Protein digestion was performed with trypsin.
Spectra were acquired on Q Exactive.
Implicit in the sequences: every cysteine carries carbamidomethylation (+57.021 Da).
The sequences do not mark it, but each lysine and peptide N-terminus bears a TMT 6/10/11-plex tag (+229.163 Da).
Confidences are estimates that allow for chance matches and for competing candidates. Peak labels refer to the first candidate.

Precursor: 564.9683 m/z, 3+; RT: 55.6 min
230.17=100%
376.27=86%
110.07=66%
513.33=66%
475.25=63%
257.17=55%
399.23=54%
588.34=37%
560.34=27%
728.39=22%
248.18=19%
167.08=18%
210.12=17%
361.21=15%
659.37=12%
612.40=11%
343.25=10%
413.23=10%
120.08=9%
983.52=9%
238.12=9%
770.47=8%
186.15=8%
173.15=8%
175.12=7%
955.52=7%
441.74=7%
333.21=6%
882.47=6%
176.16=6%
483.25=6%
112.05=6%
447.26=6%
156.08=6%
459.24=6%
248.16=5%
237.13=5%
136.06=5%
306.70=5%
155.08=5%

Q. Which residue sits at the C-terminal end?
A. That is lysine (K).

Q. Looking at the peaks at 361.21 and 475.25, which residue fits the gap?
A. A residue mass of 114.04, that of asparagine (N), matches the observed gap of 114.04.

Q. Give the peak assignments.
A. y1 +K (376.27), y2 +H (513.33), y2²⁺ (257.17), y3 +V (612.40), y3²⁺ (306.70), y5 +GT (770.47), b1 +M (361.21), b2 +N (475.25), b3 +I (588.34), b4 +A (659.37), b5-H3PO4 (728.39), b7-H3PO4 (882.47), b8-H3PO4 (983.52), a1 (333.21), a2 (447.26), a3 (560.34), internal-PG (155.08), internal-VH (237.13), imm(H) (110.07), tag ion (230.17)

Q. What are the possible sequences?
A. MNIAS[Phospho]PGTVHK
Reliability: firm, 99%

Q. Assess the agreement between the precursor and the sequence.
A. The error is -0.3 ppm relative to the theoretical m/z of 564.9685.